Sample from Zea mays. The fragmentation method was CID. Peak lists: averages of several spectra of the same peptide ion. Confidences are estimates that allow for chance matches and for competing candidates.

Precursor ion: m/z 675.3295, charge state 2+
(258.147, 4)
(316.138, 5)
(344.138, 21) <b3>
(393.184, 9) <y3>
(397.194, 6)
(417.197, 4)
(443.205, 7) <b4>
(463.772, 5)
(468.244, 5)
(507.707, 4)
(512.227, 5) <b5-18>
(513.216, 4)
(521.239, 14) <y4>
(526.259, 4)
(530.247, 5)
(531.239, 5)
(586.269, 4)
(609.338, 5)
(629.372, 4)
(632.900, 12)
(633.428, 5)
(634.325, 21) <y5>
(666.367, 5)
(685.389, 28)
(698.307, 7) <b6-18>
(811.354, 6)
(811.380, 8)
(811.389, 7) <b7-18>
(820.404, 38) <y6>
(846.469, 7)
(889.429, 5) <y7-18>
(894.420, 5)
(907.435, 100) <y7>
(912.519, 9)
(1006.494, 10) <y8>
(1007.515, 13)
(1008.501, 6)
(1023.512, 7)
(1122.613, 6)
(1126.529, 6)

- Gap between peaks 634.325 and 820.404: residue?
  With a residue mass of 186.079, tryptophan (W) matches the gap of 186.079.

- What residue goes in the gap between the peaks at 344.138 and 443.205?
  The match is valine (V): gap 99.067, residue mass 99.068.

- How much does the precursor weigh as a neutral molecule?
  The expression (m/z − 1.00728) × 2 evaluates to 1348.644 Da.

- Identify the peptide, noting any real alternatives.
  DDLVSWLQMSR
Confidence: 0.99